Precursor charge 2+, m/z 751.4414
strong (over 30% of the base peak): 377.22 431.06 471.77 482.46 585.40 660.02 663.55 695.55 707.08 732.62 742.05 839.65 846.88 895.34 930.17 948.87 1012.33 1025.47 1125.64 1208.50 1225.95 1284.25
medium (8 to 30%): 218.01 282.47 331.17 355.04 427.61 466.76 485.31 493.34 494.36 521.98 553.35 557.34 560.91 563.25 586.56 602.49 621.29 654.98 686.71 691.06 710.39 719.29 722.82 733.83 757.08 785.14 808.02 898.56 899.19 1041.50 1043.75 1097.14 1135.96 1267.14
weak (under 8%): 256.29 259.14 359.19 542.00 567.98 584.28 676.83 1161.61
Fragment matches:
218.01 → y2
331.17 → y3
557.34 → y5
785.14 → y7
899.19 → y8
1012.33 → y9
1125.64 → y10
563.25 → y10^2
377.22 → b3
259.14 → b2-NH3
1041.50 → b9-NH3
742.05 → precursor-H2O^2
Best hit: M(+15.99)QTLLNDLLLLAK (0.99)
Intensity explained: 20%; Cleavages seen: 7 of 12; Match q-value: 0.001

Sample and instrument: Digestion enzyme: trypsin. Which instrument and fragmentation? LTQ Orbitrap and CID. Fragment tolerance: 0.5 m/z.